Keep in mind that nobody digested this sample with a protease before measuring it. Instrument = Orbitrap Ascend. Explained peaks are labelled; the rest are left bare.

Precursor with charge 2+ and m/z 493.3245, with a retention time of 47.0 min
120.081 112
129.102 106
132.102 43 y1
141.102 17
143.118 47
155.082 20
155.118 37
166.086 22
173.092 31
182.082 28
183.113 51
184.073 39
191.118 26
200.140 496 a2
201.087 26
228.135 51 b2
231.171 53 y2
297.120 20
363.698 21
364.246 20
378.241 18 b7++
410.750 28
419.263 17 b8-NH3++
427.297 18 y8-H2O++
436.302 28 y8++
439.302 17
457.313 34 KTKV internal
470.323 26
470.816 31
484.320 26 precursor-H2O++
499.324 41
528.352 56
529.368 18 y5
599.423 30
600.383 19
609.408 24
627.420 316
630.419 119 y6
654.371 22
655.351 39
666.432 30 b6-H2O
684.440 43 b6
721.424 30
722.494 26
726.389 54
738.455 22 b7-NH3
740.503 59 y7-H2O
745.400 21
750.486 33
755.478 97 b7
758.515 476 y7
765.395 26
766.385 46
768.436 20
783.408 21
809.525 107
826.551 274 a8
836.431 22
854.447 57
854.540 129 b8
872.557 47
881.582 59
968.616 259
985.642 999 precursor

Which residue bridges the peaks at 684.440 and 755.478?
Delta = 71.038; match: alanine (A) (residue mass 71.037).

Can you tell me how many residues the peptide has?
Residues: 9.

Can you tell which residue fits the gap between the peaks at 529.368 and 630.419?
The difference is 101.051, which corresponds to threonine (T), residue mass 101.048.

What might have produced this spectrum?
NIKTKVAVL
Certainty: confident, 99%

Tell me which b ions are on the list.
b2, b6, b7 and b8.